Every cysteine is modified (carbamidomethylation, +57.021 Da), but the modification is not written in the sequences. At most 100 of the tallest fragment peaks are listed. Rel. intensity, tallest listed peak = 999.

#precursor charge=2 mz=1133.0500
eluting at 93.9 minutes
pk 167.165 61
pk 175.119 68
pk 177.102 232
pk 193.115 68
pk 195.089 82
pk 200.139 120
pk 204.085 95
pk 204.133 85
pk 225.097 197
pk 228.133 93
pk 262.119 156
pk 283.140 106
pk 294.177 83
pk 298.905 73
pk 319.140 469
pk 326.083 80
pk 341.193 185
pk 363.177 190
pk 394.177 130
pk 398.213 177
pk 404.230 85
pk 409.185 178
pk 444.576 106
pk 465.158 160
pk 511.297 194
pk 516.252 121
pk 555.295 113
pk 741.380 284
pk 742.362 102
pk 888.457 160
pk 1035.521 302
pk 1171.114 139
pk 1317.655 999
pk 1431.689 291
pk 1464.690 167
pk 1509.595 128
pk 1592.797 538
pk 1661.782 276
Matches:
1) GFNITATENPNAFFTELGHGK | 0.99
Mods: none
Calculated mass: 2264.0862 Da
Precursor mass error: -0.3 ppm
Matched intensity: 59%
Protein match: Tubulin alpha chain (g.28704, A0A1B6G5S4)
Residues: 42-62
Order not shown by the fragments: G1-N3, I4-A6, T7-E8, P10-A12, T15-E16, G20-K21
Peak labels: {"a2+": 177.10, "internal GH": 195.09, "internal NI-CO": 200.14, "y2+": 204.13, "internal NI": 228.13, "internal FN": 262.12, "internal PNA": 283.14, "b3+": 319.14, "y3+": 341.19, "y4+": 398.21, "y5+": 511.30, "y7+": 741.38, "y8+": 888.46, "y9+": 1035.52, "y12+": 1317.66, "y13+": 1431.69, "y15+": 1661.78}

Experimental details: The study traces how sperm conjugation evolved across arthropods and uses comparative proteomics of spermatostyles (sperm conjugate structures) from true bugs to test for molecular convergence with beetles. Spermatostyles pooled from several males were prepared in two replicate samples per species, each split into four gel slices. Experimental condition: organism: Cuerna striata; material: spermatostyles (pooled from several males); extract: SDS-PAGE gel slice, in-gel tryptic digest; fraction: gel slice 2. Digestion protease: trypsin. The mass spectrometer used for acquisition was Orbitrap Fusion Lumos.